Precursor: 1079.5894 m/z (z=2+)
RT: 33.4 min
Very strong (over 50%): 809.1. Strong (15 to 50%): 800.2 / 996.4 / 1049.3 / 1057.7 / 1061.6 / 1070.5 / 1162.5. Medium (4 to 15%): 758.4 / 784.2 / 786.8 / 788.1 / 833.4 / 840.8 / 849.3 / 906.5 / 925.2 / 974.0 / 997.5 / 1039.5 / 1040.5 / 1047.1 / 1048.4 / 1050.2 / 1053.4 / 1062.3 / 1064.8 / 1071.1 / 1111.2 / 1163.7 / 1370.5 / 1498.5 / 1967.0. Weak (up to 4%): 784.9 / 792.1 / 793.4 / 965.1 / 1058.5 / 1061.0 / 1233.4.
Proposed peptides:
1. VLLTDTTFRDAHQSLLATR, probability 99%
Mods: none | Monoisotopic mass: 2157.1542 Da | Precursor error: +4.6 ppm | Intensity explained: 56% | Bonds covered: 7 of 18 | Order taken from the database: V1-D5, T7-R9, S14-R19
Identified fragments: 758.4 is y13++, 800.2 is y14-H2O++ or y14-NH3++, 809.1 is y14++, 925.2 is y8, 996.4 is y9, 997.5 is y9 iso1, 1070.5 is p-H2O++, 1111.2 is y10, 1162.5 is b10, 1163.7 is b10 iso1, 1233.4 is b11, 1370.5 is b12, 1498.5 is b13

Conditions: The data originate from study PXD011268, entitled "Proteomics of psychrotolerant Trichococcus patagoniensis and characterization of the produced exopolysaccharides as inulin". Derived from Trichococcus patagoniensis. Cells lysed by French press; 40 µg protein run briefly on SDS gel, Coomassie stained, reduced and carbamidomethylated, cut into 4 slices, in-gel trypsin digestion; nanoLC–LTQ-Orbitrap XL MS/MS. Experimental condition: strain: DSM 18806T; material: cells; treatment: growth at 30 °C; extract: French press lysate, in-gel tryptic digest; fraction: gel slice a. The protease used was trypsin. Fragmentation | CID. MS2 resolution: low (0.5 m/z tolerance).